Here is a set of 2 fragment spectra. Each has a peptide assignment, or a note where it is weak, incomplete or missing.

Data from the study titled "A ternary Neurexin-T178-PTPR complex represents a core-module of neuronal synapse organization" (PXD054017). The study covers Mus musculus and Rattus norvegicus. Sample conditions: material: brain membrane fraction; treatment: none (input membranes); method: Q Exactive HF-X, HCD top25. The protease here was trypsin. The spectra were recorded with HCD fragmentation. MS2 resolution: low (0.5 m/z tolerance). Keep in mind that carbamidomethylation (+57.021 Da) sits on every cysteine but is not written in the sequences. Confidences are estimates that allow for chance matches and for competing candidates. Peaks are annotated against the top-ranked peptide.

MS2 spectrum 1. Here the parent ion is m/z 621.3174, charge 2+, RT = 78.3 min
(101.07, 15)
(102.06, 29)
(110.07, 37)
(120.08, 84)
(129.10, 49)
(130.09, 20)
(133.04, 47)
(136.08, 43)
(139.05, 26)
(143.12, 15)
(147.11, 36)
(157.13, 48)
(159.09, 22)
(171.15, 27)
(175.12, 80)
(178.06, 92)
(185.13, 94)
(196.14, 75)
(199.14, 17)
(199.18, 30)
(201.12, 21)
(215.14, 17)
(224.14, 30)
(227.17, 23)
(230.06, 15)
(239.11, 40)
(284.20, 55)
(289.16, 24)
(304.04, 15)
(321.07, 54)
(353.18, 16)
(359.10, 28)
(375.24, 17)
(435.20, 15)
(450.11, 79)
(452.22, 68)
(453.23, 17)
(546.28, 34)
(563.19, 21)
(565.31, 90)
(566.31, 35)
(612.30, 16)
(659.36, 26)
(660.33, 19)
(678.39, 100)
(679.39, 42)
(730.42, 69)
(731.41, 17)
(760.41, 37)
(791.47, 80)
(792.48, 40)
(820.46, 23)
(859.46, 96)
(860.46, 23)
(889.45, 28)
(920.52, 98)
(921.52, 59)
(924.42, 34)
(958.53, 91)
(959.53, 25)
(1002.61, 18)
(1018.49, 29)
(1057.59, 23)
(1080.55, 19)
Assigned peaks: 175.12 [y1 +R]; 435.20 [y3 +EM]; 157.13 [y1-18]; 289.16 [y2-17]; 450.11 [b3-17]; 129.10 [a1]; 612.30 [precursor-18^2]; 136.08 [imm(Y)]
Peptide matches:
  RYM[+15.9949]ARLEMR (0.30)
  RYMARLEM[+15.9949]R (0.05)

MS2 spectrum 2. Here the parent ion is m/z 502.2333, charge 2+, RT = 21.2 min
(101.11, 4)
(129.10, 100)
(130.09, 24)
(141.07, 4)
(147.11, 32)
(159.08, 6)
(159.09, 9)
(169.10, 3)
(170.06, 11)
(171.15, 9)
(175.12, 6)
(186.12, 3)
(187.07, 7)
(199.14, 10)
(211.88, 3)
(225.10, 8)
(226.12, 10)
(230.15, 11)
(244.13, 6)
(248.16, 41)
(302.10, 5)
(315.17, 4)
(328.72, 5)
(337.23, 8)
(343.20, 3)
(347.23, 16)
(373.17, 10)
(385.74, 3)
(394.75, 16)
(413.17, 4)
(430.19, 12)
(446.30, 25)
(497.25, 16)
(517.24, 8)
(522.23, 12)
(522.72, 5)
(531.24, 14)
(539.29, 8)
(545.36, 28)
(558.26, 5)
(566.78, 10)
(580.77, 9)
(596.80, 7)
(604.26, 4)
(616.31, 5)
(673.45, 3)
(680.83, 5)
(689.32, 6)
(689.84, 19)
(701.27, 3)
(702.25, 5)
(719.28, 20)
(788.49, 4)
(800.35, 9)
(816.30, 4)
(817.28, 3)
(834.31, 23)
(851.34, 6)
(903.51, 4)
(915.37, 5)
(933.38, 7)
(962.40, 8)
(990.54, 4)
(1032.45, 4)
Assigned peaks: 175.12 [y1 +R]; 446.30 [y4 +AAE]; 702.25 [y7 +QAG]; 302.10 [b2 +WD]; 430.19 [b3 +Q]; 558.26 [b5 +AG]; 800.35 [y8-17]; 413.17 [b3-17]
Peptide matches:
  WDQAGAAER (0.75)